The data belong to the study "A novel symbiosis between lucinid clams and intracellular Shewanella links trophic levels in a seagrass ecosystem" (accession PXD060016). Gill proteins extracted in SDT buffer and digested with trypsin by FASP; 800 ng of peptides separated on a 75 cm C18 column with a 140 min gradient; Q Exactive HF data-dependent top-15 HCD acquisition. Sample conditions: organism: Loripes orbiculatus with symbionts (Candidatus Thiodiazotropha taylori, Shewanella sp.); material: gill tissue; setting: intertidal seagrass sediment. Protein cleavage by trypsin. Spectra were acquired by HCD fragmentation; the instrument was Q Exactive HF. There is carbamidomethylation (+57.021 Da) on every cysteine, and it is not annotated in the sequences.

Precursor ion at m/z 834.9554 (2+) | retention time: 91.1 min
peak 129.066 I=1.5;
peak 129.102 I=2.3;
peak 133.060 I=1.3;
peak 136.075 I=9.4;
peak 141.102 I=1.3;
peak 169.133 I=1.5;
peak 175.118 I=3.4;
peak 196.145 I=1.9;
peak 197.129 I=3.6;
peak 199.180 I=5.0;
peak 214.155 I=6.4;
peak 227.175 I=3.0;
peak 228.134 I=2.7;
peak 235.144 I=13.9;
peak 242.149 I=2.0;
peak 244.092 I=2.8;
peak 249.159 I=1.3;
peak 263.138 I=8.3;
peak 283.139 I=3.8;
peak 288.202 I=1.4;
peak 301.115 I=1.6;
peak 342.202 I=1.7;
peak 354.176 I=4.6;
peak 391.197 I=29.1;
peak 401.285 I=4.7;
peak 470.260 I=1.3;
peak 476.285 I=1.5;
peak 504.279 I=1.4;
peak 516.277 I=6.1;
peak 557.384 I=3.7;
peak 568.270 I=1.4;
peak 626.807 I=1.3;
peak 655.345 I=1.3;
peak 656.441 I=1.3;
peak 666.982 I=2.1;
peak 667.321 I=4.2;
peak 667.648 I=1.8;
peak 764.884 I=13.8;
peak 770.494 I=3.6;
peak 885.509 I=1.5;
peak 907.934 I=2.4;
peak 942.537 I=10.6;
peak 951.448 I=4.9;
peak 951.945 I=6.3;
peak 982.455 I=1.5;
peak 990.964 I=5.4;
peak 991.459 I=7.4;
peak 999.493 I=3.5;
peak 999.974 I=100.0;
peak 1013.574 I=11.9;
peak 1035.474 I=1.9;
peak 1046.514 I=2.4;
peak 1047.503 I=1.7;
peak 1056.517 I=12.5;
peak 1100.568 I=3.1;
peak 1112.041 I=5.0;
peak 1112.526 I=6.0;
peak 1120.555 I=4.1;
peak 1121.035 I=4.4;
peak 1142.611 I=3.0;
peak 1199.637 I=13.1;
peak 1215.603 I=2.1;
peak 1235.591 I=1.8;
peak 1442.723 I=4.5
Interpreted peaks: 175.12 -> y_1 +R, 288.20 -> y_2 +L, 401.29 -> y_3 +L, 557.38 -> y_5 +GV, 656.44 -> y_6 +V, 770.49 -> y_7 +N, 885.51 -> y_8 +D, 942.54 -> y_9 +G, 1013.57 -> y_10 +A, 1142.61 -> y_11 +E, 1199.64 -> y_12 +G, 1442.72 -> y_14 +DQ, 227.18 -> b_2 +LL, 342.20 -> b_3 +D, 470.26 -> b_4 +Q, 1112.53 -> b_11, 655.35 -> y_13-H2O(2+), 199.18 -> a_2, 244.09 -> int(AGD), 301.12 -> int(DQG)
Peptide: LLDQGEAGDNVGVLLR
Match probability: 0.90
PTMs: none
Formula: C71H121N21O25
Calculated mass: 1667.8842 Da
Mass error: +7.2 ppm
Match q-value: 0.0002
Protein: Elongation factor Tu (tuf, A0A9E4JWK0)
Residues: 267-282